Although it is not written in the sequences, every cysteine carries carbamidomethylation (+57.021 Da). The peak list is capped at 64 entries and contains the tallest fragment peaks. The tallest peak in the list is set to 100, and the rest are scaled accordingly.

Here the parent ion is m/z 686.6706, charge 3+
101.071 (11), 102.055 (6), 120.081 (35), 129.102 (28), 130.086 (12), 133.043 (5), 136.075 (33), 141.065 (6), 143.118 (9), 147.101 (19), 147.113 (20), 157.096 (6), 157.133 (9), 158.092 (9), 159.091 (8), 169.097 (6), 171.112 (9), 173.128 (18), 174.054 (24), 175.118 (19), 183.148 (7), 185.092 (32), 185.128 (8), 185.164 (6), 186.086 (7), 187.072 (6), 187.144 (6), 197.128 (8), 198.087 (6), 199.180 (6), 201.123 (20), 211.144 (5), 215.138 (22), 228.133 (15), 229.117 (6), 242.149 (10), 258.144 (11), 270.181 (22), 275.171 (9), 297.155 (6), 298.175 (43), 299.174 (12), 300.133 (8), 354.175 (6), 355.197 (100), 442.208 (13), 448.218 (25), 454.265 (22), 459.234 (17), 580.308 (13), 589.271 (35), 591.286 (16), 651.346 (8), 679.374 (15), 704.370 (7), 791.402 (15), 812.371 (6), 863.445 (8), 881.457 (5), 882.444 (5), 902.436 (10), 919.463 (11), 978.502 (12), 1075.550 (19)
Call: VENSM[Oxidation]YIINPW[Oxidation]VYLER - low, 40%
Labelled peaks: 102.055 [imm(E)], 136.075 [imm(Y)], 158.092 [y1-NH3], 159.091 [imm(W)], 175.118 [y1], 201.123 [a2], 229.117 [b2], 580.308 [y4], 651.346 [y10-NH3++], 679.374 [y5], 863.445 [y6-H2O], 881.457 [y6], 978.502 [y7]

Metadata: Species listed for the study: Mycobacterium tuberculosis and Homo sapiens. Conditions of this sample: extract: FASP tryptic digest. Protease for the digest: trypsin. The mass spectrometer used was Q Exactive, with HCD as the fragmentation method.